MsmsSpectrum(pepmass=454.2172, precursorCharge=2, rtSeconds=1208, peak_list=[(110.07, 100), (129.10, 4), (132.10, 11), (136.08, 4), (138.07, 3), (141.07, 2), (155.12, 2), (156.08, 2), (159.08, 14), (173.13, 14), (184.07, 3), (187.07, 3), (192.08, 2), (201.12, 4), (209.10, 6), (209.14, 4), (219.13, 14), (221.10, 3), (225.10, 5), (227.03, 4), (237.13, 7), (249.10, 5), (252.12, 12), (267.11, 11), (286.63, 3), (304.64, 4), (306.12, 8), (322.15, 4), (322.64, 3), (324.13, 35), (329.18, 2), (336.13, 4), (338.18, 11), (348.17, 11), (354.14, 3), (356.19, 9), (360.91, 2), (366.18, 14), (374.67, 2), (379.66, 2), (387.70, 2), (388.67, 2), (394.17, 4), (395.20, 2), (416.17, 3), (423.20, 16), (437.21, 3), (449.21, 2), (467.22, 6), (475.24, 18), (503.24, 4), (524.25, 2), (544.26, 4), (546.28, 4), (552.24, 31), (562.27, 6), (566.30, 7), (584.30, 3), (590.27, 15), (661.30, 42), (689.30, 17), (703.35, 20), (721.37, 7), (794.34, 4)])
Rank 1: DAHVEHSI
Chance of being right: 99%
Modifications: none; Monoisotopic mass: 906.4195 Da; Precursor error: +0.3 ppm; Matched intensity: 76%; Bond coverage: 6 of 7; Source protein: Triggering receptor expressed on myeloid cells 2 (TREM2, Q9NZC2); Precursor neutral mass: 906.420 Da; Stretches of unproven order: D1-A2
Interpreted peaks:
110.07 → imm H
661.30 → a6
324.13 → b3
552.24 → b5
703.35 → y6-H2O
689.30 → b6
423.20 → b4
366.18 → internal HVE
159.08 → a2
219.13 → y2
348.17 → internal HVE-H2O
132.10 → y1
267.11 → internal EH
338.18 → y3-H2O
356.19 → y3
306.12 → b3-H2O
566.30 → y5-H2O
721.37 → y6
237.13 → internal HV
209.10 → internal AH
467.22 → y4-H2O
225.10 → internal HS
249.10 → internal EH-H2O
209.14 → internal HV-CO
201.12 → y2-H2O
336.13 → internal EHS-H2O
503.24 → internal HVEH
584.30 → y5
437.21 → internal AHVE
354.14 → internal EHS
187.07 → b2
387.70 → y7-H2O 2+
395.20 → a4
524.25 → a5
388.67 → b7 2+
379.66 → b7-H2O 2+

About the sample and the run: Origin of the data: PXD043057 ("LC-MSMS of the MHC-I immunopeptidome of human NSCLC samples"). The sample derives from Homo sapiens. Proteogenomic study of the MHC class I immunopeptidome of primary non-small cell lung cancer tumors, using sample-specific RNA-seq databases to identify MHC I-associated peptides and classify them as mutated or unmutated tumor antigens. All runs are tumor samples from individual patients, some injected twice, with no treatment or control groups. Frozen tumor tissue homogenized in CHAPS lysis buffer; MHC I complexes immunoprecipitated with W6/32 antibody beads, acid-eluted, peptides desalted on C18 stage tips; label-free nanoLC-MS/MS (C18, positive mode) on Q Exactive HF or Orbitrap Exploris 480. Conditions of this sample: material: lung tumor tissue; clinical group: non-small cell lung carcinoma; extract: MHC class I immunoprecipitation (W6/32), eluted peptides. The experiment did not involve protease digestion of the sample.